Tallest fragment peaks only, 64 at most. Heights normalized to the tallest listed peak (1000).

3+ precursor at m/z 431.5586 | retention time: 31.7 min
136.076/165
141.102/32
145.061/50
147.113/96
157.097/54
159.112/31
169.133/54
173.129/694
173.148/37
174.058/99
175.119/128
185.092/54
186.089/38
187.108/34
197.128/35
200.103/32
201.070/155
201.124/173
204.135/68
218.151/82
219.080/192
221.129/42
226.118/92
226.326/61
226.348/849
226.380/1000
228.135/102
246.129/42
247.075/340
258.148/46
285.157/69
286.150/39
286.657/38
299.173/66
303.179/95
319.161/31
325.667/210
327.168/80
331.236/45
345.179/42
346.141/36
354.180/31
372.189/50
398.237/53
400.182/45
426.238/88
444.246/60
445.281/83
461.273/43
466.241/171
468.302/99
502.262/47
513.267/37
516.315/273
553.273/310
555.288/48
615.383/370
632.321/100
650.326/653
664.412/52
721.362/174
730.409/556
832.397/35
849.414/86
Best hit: SLGSVQAPSYGAR (high)
Modified residues: none; Molecular formula: C55H89N17O19; Calculated monoisotopic mass: 1291.6521 Da; Error: +1.5 ppm; Matched intensity: 38%; Backbone bonds with an ion: 10 of 12; Protein: Keratin, type I cytoskeletal 18 (KRT18, P05783); Position in protein: 15-27; Organism: Homo sapiens; Order taken from the database: S1-L2, G11-A12
Peak labels: immonium Y 136.076, a2 173.129, y1 175.119, b2 201.124, b3 258.148, y3-NH3 286.150, int. VQA 299.173, y3 303.179, y6^2+ 325.667, b4-H2O 327.168, b4 345.179, int. GSVQ 372.189, b5-H2O 426.238, b5 444.246, y4 466.241, y5 553.273, y6-H2O 632.321, y6 650.326, y7 721.362, y8-NH3 832.397, y8 849.414

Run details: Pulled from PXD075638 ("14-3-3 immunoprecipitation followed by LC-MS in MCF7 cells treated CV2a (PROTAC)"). This sample is of Homo sapiens origin. Sample conditions: strain: MCF7; material: cells; extract: pan-14-3-3 immunoprecipitation. Digestion: trypsin. Acquisition: HCD on Orbitrap Exploris 480.